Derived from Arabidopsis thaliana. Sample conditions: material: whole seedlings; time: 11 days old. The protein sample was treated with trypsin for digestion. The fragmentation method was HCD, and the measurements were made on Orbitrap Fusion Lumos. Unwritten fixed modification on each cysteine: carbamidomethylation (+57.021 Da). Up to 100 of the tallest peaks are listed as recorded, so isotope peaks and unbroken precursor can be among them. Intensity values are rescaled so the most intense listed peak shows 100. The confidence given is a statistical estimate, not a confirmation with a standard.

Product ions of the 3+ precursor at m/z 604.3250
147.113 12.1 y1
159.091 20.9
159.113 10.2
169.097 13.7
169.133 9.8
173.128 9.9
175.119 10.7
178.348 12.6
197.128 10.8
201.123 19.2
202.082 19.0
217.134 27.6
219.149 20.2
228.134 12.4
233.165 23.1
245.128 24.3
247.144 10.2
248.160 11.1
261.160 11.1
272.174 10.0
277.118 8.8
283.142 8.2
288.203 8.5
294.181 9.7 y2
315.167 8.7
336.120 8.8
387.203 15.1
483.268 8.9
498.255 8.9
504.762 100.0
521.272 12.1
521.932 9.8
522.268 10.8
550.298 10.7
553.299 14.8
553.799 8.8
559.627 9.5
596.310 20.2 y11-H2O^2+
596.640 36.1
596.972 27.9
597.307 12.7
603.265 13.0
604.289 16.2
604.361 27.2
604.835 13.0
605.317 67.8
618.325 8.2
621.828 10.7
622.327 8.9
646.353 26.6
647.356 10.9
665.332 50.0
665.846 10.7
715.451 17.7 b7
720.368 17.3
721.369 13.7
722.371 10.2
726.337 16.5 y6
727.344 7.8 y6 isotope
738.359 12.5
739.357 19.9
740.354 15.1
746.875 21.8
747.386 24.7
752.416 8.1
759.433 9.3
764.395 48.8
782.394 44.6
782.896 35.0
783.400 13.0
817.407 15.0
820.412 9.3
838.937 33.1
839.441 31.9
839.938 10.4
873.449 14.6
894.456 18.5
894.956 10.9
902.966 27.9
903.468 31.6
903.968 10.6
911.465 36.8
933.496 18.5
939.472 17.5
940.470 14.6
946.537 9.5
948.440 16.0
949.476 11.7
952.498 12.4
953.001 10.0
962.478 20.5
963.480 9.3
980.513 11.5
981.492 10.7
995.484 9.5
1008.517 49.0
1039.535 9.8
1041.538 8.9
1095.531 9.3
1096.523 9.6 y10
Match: KIFVGGLPSSVTESDFK
Confidence: 90%
Mods: none | Error: +1.1 ppm | Intensity explained: 5% | Cleavages seen: 4 of 16 | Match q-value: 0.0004 | Measured neutral mass: 1809.953 Da | Residues the ladder does not order: K1-L7, P8-V11, T12-D15
Apparently also in the isolation window: SNPFVDAFQGK, 2+, precursor 605.30. Ions: 202.082 = b2, 550.298 = y5, 665.332 = y6, 764.395 = y7, 911.465 = y8, 1008.517 = y9